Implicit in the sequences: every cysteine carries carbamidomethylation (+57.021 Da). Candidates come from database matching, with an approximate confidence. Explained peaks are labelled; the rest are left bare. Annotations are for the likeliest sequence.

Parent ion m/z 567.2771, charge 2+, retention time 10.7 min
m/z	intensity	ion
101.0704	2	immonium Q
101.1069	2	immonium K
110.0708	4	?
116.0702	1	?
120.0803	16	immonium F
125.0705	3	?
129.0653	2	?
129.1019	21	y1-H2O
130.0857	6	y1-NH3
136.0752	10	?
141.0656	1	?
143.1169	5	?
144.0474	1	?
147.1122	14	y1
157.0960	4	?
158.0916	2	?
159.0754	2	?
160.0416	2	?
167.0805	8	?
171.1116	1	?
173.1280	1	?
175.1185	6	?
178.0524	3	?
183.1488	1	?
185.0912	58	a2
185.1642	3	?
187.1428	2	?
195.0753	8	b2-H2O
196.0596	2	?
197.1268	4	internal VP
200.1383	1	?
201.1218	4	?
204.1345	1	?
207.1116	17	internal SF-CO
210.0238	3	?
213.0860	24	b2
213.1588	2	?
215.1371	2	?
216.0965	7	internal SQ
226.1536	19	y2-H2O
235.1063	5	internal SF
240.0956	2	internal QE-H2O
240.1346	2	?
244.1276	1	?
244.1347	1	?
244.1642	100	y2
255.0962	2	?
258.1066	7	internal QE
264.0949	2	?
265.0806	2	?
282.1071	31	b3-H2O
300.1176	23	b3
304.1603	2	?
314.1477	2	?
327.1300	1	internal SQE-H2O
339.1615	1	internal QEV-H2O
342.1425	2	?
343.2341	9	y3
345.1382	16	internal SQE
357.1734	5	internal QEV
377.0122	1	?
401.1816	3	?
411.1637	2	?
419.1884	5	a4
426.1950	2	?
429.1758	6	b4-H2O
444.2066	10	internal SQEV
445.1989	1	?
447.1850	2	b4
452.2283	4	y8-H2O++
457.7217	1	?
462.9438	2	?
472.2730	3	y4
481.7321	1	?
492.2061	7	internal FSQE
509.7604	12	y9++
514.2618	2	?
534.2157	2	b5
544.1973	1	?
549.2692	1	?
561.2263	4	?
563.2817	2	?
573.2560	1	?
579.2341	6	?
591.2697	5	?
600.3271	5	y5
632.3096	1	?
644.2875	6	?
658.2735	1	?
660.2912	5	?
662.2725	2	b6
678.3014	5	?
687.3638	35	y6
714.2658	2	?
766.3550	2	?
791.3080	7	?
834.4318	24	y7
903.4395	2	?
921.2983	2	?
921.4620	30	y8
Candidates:
1. DPSFSQEVPK, 0.99
Calculated monoisotopic mass: 1132.5401 Da | Error: -0.4 ppm | Matched intensity: 77% | Backbone bonds with an ion: 9 of 9 | Taxon: Dictyostelium discoideum | Order not fixed by the main ion series: none

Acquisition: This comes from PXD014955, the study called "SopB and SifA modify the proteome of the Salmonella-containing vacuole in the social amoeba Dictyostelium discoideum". Species listed for the study: Dictyostelium discoideum and Salmonella enterica subsp. enterica serovar Typhimurium str. 14028S. Recorded for this sample: fraction: gel slice 2. Protein digestion was performed with trypsin. These are HCD spectra acquired on Q Exactive.